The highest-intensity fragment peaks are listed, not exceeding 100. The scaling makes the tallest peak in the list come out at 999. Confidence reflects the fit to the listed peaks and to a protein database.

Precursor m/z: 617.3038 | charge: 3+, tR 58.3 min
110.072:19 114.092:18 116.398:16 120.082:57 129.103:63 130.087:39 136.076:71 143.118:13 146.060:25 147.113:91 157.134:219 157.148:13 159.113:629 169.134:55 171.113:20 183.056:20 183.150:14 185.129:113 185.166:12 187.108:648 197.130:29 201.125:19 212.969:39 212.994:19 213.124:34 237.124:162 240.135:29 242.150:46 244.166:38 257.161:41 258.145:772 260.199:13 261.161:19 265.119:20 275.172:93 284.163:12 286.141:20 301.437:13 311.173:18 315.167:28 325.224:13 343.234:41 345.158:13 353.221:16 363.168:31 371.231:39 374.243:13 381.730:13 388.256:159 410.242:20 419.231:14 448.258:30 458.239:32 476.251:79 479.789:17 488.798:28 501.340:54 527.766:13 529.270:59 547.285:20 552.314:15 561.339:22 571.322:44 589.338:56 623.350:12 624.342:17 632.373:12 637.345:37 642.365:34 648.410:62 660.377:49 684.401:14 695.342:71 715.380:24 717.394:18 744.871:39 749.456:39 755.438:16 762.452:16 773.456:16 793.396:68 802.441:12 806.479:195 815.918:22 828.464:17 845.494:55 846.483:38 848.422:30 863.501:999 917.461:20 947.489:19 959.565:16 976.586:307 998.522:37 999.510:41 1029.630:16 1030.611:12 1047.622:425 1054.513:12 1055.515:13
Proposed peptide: TYPVSFTHDDLAENLK (probable, 90%)
Elemental formula: C83H124N20O28
Calculated mass: 1848.8894 Da
Matched intensity: 12%
Backbone bonds with an ion: 9 of 15
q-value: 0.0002
From protein: UDP-glucuronosyltransferase (ugt1a1, F1QAF6)
Location: 76-91
Taxon: Danio rerio
Residues the ladder does not order: T1-Y2, V4-F6, D10-E13
Matched peaks:
  110.07 immonium H
  120.08 immonium F
  129.10 y1-H2O
  130.09 y1-NH3
  136.08 immonium Y
  147.11 y1
  237.12 a2
  260.20 y2
  265.12 b2
  374.24 y3
  527.77 y9 2+
  529.27 y14 3+
  695.34 b6
  744.87 y13 2+
  793.40 y14 2+
  802.44 y7
  917.46 y8
  1054.51 y9
  1055.52 y9 isotope
Probably mixed in: SVALGGTFIIQK (2+), giving b2 187.11, b3 258.15, y2 275.17, b4 371.23, y3 388.26, y4 501.34, y5 648.41, y6 749.46, y7 806.48, y8 863.50, b10 959.57, y9 976.59, y10 1047.62

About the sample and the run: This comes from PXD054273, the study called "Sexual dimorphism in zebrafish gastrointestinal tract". The sample comes from Danio rerio. Recorded for this sample: material: gastrointestinal tract. The protease used was trypsin. Mass spectrometer Q Exactive HF, fragmentation HCD.